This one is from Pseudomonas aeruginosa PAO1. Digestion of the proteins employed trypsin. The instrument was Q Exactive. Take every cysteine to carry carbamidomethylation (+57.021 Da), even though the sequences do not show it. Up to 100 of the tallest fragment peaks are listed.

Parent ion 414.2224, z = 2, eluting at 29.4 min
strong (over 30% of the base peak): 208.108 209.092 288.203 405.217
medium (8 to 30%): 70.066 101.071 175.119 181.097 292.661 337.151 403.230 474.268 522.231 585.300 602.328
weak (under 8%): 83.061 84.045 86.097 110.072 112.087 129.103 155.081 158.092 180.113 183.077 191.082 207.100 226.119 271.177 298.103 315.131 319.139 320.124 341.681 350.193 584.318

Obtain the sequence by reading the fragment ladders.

The uncharged mass of the precursor at m/z 414.2224 (2+) is 826.430 Da.

Starting from water plus a proton (19.018), the y series reads from the C-terminus:
y1 175.119: +156.101 = R
y2 288.203: +113.084 = L/I
y3 403.230: +115.027 = D
y4 474.268: +71.038 = A
y5 602.328: +128.060 = Q
From the end of the y ladder to the whole peptide (MH+): 225.11 = a gap that fits P + Q (order open)

Combined: <225.11>QADLR. These steps give only the mass of each gap. Read L as L or I.

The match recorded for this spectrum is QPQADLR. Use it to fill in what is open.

225.11 = QP (calculated 225.111)
Whole peptide: calculated 826.430 Da, measured 826.430.

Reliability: firm, 99%
Fragment ions: {"y1": 175.119, "y2": 288.203, "y3": 403.230, "y4": 474.268, "y5": 602.328, "y6++": 350.193, "b2": 226.119, "y1-NH3": 158.092, "y2-NH3": 271.177, "y5-H2O": 584.318, "y5-NH3": 585.300, "y5-H2O++": 292.661, "y6-NH3++": 341.681, "b2-H2O": 208.108, "b2-NH3": 209.092, "b3-NH3": 337.151, "b5-H2O": 522.231, "a1": 101.071, "precursor-H2O++": 405.217, "int QAD": 315.131, "immonium P": 70.066, "immonium Q-NH3": 84.045, "immonium L/I": 86.097, "immonium R-NH3": 112.087}